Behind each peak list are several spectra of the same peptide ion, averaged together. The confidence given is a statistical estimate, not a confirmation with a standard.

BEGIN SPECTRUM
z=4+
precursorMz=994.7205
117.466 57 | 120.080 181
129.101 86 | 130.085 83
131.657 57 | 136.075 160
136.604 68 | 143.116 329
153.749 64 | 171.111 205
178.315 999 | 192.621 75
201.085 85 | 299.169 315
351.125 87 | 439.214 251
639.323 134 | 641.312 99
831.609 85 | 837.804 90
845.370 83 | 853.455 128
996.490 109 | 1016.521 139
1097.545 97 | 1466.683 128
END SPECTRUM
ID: GLQFAEDASPM[+15.9949]AHPIRPDM[+15.9949]VIEM[+15.9949]NNFYTLTVYEK (about even)
What each peak is:
| m/z | ion |
|---|---|
| 120.080 | F immonium |
| 129.101 | y1-H2O |
| 130.085 | y1-NH3 |
| 136.075 | Y immonium |
| 143.116 | a2 |
| 171.111 | b2 |
| 201.085 | internal AE |
| 299.169 | b3 |
| 439.214 | y3 |
| 639.323 | y5 |
| 853.455 | y7 |
| 1016.521 | y8 |

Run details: In terms of species, the sample is from Escherichia coli. Fragmentation was done with HCD.